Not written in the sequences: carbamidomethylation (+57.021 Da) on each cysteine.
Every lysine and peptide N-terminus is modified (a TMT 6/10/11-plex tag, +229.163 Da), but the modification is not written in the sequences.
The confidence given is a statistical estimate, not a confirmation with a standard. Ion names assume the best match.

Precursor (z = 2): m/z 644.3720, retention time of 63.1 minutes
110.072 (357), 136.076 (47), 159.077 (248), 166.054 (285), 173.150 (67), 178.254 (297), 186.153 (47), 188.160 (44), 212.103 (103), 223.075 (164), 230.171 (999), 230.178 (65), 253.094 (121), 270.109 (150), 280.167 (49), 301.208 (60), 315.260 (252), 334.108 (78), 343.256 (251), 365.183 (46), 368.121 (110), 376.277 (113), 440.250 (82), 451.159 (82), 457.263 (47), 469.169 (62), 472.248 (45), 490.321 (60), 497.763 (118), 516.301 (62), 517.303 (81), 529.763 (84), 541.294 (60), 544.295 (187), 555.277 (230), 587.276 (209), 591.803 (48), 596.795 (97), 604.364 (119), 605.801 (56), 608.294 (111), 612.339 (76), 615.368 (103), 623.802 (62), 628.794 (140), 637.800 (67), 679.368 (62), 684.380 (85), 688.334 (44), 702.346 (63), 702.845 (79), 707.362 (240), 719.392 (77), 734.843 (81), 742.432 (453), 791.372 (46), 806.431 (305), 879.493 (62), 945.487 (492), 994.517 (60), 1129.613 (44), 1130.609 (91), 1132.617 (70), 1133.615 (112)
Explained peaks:
- 230.171: whole tag
- 315.260: a1
- 343.256: b1
- 376.277: y1
- 490.321: y2
- 604.364: y3
- 684.380: b4
- 719.392: y4
- 945.487: y6
Best candidate: LPEDNNK
Chance of being right: 98%
Could also be: none found
Modified residues: only the fixed ones
Elemental formula: C50[13C]8H96N12[15N]2O18
Precursor error: +4.5 ppm
Intensity explained: 28%
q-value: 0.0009
Protein: Prokaryotic membrane lipoprotein lipid attachment site profile (Dhaf_0950, B8FYC5)
Location: 26-32
Taxon: Desulfitobacterium hafniense
Order not fixed by the main ion series: P2-E3

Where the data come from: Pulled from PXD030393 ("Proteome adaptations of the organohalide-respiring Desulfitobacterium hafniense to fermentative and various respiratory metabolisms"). Sampled organism(s): Desulfitobacterium hafniense DCB-2. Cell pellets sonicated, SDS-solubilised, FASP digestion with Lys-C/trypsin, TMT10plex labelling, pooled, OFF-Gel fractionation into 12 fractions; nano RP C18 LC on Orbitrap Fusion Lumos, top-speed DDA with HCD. Conditions of this sample: strain: DCB-2; material: cells; extract: OFF-Gel peptide fraction; fraction: 01. Digested with trypsin. Tandem mass spectra were obtained on Orbitrap Fusion Lumos by means of HCD fragmentation.